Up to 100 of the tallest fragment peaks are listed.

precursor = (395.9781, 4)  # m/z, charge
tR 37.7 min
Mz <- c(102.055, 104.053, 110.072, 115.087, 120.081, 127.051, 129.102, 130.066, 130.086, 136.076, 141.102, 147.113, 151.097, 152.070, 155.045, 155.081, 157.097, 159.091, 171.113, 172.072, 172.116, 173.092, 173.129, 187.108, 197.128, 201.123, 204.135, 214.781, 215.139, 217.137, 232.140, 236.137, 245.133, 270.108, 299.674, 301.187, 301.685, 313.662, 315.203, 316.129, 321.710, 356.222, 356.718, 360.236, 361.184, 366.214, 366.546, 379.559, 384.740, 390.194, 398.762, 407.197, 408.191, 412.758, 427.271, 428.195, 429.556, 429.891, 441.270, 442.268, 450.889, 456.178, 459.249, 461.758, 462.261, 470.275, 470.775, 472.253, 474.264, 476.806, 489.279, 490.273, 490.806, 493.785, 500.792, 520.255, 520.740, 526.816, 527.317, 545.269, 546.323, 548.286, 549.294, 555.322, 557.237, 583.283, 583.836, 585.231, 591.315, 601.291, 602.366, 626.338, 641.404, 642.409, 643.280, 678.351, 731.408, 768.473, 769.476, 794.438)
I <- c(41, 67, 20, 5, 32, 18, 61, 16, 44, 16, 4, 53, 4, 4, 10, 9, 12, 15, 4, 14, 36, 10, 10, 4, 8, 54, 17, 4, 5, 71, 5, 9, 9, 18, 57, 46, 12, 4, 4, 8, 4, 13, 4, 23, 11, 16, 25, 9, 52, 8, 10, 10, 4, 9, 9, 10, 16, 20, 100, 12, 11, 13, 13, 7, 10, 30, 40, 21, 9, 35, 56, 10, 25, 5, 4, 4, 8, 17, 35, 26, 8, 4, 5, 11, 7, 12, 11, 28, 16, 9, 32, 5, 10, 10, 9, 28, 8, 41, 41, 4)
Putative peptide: LRRGDIIGVEGNPGK
Probability: 99%
Molecular formula: C67H117N23O21; Monoisotopic mass: 1579.8794 Da; Error: +2.4 ppm; Cleavages seen: 10 of 14; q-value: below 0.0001; From protein: Lysine--tRNA ligase (Kars1, Q99MN1); Residues: 174-188; Species: Mus musculus; Neutral mass: 1579.883 Da; Order not shown by the fragments: L1-D5
Fragment assignments: imm E at 102.055 | y1-18 at 129.102 | y1-17 at 130.086 | y1 at 147.113 | y3^2+ at 151.097 | y2-17 at 187.108 | y2 at 204.135 | b5^2+ at 299.674 | y3 at 301.187 | b6^2+ at 356.222 | b7^2+ at 412.758 | b8^2+ at 441.270 | y5 at 472.253 | b9^2+ at 490.806 | b10-18^2+ at 546.323 | b10^2+ at 555.322 | y6-18 at 583.283 | b11^2+ at 583.836 | y6 at 601.291

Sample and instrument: Species of origin: Mus musculus. Sample conditions: strain: C57BL/10J; extract: SDS lysate, MED FASP LysC and trypsin digest. Peptides were produced with trypsin as the protease. Data were collected with HCD fragmentation on Q Exactive HF.